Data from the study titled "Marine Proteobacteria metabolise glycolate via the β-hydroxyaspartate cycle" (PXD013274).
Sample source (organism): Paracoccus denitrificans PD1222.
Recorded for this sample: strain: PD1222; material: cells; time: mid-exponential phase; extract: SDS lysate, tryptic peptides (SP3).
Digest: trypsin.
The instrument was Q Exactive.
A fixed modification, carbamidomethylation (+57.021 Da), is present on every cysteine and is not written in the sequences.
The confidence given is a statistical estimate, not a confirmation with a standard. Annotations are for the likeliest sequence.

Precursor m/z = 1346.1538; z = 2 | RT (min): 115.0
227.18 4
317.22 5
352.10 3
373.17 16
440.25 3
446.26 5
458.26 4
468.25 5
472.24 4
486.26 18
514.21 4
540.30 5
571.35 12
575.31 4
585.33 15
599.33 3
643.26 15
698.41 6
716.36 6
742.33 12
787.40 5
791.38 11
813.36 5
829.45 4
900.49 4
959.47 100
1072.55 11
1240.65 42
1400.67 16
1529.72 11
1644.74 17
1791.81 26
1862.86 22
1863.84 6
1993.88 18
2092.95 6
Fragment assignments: {"y3": 317.22, "y4": 446.26, "y5": 575.31, "y7": 791.38, "y9": 959.47, "y10": 1072.55, "y12": 1240.65, "y13": 1400.67, "y14": 1529.72, "y15": 1644.74, "y16": 1791.81, "y17": 1862.86, "y18": 1993.88, "y19": 2092.95, "b2": 227.18, "b5": 486.26, "b6": 599.33, "b7": 698.41, "b8": 829.45, "b9": 900.49, "b5-H2O": 468.25, "a5": 458.26, "a6": 571.35, "internal LGSD": 373.17, "internal PASEE": 514.21, "internal PASEEE": 643.26}
Possible sequences:
1. LLGSDIVMAFDECPALPASEEEVAK - 99%
Modifications: only the fixed ones
Molecular formula: C117H187N27O41S2
Calculated monoisotopic mass: 2690.2819 Da
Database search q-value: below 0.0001
Protein match: Queuine tRNA-ribosyltransferase (tgt, A1B392)
Neutral mass: 2690.293 Da
Order not shown by the fragments: G3-D5, P14-A15, P17-A18, S19-E20, V23-K25